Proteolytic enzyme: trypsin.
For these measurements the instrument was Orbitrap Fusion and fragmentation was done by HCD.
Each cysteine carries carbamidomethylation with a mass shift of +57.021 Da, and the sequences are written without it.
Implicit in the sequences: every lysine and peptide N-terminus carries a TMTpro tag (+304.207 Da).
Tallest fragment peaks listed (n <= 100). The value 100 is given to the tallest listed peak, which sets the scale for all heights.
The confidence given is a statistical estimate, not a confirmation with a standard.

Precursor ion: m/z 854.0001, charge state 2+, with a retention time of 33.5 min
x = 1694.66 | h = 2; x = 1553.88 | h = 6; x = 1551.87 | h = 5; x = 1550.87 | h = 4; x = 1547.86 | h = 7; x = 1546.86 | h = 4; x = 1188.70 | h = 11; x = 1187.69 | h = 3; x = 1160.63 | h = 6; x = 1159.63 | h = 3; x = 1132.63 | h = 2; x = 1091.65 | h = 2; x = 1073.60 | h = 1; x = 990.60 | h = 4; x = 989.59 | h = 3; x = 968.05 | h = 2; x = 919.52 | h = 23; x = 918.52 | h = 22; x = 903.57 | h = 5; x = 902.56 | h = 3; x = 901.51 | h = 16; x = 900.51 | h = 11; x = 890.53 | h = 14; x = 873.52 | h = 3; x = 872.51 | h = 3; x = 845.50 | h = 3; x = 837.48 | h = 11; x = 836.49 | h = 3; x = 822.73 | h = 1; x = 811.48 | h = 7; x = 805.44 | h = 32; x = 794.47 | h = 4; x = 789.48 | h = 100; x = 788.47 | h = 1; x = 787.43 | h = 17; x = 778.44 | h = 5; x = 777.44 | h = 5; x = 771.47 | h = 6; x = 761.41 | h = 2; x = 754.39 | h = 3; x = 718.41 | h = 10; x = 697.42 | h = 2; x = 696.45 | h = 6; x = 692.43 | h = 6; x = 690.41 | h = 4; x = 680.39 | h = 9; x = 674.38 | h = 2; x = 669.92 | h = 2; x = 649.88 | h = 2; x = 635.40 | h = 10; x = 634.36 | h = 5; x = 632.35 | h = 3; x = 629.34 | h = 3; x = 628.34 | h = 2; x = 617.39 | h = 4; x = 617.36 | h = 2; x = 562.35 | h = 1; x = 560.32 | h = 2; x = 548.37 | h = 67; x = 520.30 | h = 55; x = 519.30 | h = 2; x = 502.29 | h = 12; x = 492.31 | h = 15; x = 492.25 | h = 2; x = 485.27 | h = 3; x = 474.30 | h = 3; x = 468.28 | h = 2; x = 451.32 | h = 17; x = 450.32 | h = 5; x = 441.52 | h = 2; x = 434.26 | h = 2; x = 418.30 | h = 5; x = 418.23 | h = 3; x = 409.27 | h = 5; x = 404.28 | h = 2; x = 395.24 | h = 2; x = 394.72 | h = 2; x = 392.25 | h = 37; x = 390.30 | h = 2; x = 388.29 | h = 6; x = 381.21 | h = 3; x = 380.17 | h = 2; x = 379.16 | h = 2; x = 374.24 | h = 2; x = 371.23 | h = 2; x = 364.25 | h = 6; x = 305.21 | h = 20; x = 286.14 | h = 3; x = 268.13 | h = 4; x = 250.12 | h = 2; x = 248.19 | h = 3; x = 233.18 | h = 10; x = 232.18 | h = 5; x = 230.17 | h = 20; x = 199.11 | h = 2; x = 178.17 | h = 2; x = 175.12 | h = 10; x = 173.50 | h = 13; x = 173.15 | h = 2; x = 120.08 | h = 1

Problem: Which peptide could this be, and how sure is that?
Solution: SQPTSIPGSPK, 99%

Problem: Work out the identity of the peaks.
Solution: 789.48 y5 | 548.37 y2 | 520.30 b2 | 392.25 b1 | 805.44 b5 | 919.52 b6 M+1 | 918.52 b6 | 305.21 tag ion | 787.43 b5-18 | 451.32 y1 | 492.31 a2 | 890.53 a6 | 502.29 b2-18 | 900.51 b6-18 | 635.40 y3 | 718.41 b4 | 771.47 y5-18 | 364.25 a1 | 692.43 y4 | 778.44 a5 M+1 | 777.44 a5 | 617.39 y3-18 | 268.13 PTS-18 internal | 690.41 a4 | 902.56 y6 | 286.14 PTS internal | 1187.69 y9 | 989.59 y7 | 1159.63 b9 | 395.24 y5^2 | 617.36 b3 | 199.11 PT internal

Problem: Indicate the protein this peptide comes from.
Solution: Pleckstrin homology-like domain, family B, member 1 (Phldb1, A0ABK0LXJ5), residues 489 to 499.